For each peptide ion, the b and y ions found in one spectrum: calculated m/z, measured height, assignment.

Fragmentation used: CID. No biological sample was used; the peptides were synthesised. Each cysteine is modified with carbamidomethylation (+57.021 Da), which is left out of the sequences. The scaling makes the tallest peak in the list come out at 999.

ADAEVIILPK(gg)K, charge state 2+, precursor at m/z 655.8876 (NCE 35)
258.11 : 20 b3; 387.15 : 60 b4; 389.25 : 20 y2; 413.28 : 40 y6^2
486.22 : 999 b5; 527.34 : 10 y8^2; 562.86 : 40 y9^2; 599.39 : 859 y4
712.47 : 839 y5; 825.56 : 809 y6; 924.62 : 110 y7; 1053.67 : 20 y8
1164.66 : 50 b10

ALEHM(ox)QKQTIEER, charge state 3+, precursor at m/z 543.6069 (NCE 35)
175.12 : 89 y1; 185.13 : 119 b2; 273.65 : 15 y4^2; 304.16 : 522 y2
314.17 : 30 b3; 388.20 : 30 y6^2; 427.71 : 104 b7^2; 433.20 : 298 y3
451.23 : 164 b4; 452.25 : 104 y7^2; 491.74 : 343 b8^2; 516.28 : 567 y8^2
546.29 : 15 y4; 589.80 : 209 y9^2; 598.27 : 89 b5; 598.81 : 104 b10^2
647.34 : 686 y5; 658.32 : 716 y10^2; 663.33 : 343 b11^2; 722.85 : 999 y11^2
726.32 : 179 b6; 727.85 : 104 b12^2; 775.39 : 298 y6; 779.39 : 45 y12^2
854.42 : 209 b7; 903.49 : 15 y7

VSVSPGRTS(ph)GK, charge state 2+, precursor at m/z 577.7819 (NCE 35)
187.11 : 120 b2; 204.13 : 80 y2; 286.18 : 50 b3; 314.64 : 20 y5^2
342.20 : 10 b7^2; 343.16 : 170 y6^2; 371.13 : 50 y3; 373.21 : 280 b4
391.68 : 240 y7^2; 392.72 : 60 b8^2; 435.20 : 450 y8^2; 470.26 : 130 b5
472.18 : 70 y4; 476.22 : 80 b9^2; 484.73 : 709 y9^2; 504.73 : 70 b10^2
527.28 : 130 b6; 628.28 : 30 y5; 683.38 : 150 b7; 685.30 : 200 y6
782.36 : 999 y7; 784.43 : 90 b8; 869.39 : 410 y8; 951.43 : 50 b9
968.46 : 90 y9; 1008.45 : 40 b10; 1055.49 : 30 y10

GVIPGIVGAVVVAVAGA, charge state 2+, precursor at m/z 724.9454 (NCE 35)
218.11 : 50 y3; 270.18 : 210 b3; 317.18 : 20 y4; 367.23 : 70 b4
388.22 : 50 y5; 424.26 : 70 b5; 487.29 : 110 y6; 537.34 : 430 b6
586.36 : 460 y7; 636.41 : 529 b7; 685.42 : 360 y8; 693.43 : 150 b8
756.46 : 20 y9; 764.47 : 320 b9; 813.48 : 250 y10; 863.53 : 440 b10
912.55 : 649 y11; 962.60 : 240 b11; 1025.64 : 20 y12; 1061.67 : 160 b12
1132.71 : 110 b13; 1179.71 : 999 y14; 1231.78 : 270 b14; 1292.79 : 10 y15
1302.81 : 20 b15

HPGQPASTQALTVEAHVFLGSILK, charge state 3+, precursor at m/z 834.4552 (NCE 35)
235.12 : 38 b2; 460.31 : 19 y4; 507.31 : 38 y9^2; 517.33 : 58 y5
542.83 : 38 y10^2; 630.42 : 38 y6; 656.88 : 38 y12^2; 707.41 : 38 y13^2
709.36 : 19 b14^2; 777.49 : 173 y7; 799.47 : 38 y15^2; 813.41 : 38 b16^2
862.94 : 58 b17^2; 876.56 : 96 y8; 936.47 : 19 b18^2; 957.54 : 58 y18^2
993.06 : 58 y19^2; 1013.61 : 173 y9; 1021.53 : 19 b20^2; 1041.58 : 346 y20^2
1084.65 : 96 y10; 1088.55 : 19 b11; 1105.61 : 173 y21^2; 1134.12 : 999 y22^2
1178.13 : 58 b23^2; 1182.65 : 58 y23^2; 1213.69 : 115 y11; 1312.76 : 58 y12
1413.81 : 58 y13

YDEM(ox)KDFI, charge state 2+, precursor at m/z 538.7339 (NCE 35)
261.65 : 30 y4^2; 279.17 : 639 y2; 394.20 : 10 y3; 399.65 : 130 b6^2
408.14 : 140 b3; 457.20 : 20 y7^2; 473.19 : 799 b7^2; 522.29 : 170 y4
555.18 : 110 b4; 669.33 : 240 y5; 683.27 : 90 b5; 798.37 : 999 y6
913.40 : 180 y7; 945.37 : 999 b7

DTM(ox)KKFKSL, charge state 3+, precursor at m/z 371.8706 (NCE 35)
132.10 : 100 y1; 217.08 : 133 b2; 219.13 : 100 y2; 247.65 : 67 y4^2
310.66 : 67 b5^2; 311.70 : 100 y5^2; 347.23 : 67 y3; 375.75 : 33 y6^2
448.24 : 999 b7^2; 449.26 : 799 y7^2; 492.21 : 966 b4; 494.30 : 266 y4
499.79 : 300 y8^2

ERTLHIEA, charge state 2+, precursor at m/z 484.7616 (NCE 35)
219.10 : 30 y2; 319.17 : 310 b5^2; 332.18 : 50 y3; 375.72 : 290 b6^2
420.24 : 80 y7^2; 440.24 : 999 b7^2; 469.24 : 30 y4; 500.28 : 50 b4
637.34 : 400 b5; 683.37 : 10 y6; 750.43 : 190 b6